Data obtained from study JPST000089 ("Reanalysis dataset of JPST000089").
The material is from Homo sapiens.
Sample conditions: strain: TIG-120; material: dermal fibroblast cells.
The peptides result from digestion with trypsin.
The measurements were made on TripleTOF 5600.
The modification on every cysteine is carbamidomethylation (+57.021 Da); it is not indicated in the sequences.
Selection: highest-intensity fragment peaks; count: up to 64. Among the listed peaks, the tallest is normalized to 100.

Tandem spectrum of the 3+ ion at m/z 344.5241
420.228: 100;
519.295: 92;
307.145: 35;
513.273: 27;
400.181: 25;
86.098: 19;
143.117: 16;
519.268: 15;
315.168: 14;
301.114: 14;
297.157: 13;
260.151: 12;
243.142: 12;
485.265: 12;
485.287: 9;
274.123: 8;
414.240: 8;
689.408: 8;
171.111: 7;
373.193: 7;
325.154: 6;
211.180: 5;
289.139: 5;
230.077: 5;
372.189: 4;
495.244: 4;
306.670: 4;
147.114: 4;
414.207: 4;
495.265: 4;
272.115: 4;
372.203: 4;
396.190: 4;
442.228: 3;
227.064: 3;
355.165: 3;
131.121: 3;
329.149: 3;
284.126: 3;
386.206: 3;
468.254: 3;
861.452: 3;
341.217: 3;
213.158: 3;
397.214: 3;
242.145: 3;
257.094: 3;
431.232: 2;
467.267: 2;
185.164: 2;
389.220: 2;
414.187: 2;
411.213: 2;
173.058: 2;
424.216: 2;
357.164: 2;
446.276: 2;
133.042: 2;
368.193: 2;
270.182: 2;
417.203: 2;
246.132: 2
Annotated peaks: 86.098: imm L/I, 133.042: imm C(cam), 143.117: a2, 147.114: y1, 171.111: b2, 173.058: int. GD, 185.164: int. IV-CO, 213.158: int. IV, 230.077: int. GDG, 246.132: int. LC-CO, 260.151: y4 2+, 270.182: int. GIV, 274.123: int. LC, 307.145: y2, 325.154: b4-H2O, 329.149: int. VGDG, 372.189: a5, 373.193: int. VLC, 400.181: b5, 420.228: y3, 431.232: y8 2+, 495.265: b6-H2O, 513.273: b6, 519.295: y4, 689.408: y6, 861.452: y8
Possible identities: {"AVGDGIVLCK": "near certain, 99%"}
Mods: only the fixed ones
Elemental formula: C44H78N12O14S
Precursor error: +2.3 ppm
Bonds covered: 7 of 9
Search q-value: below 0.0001
Residues whose order the peaks leave open: A1-V2, G3-D4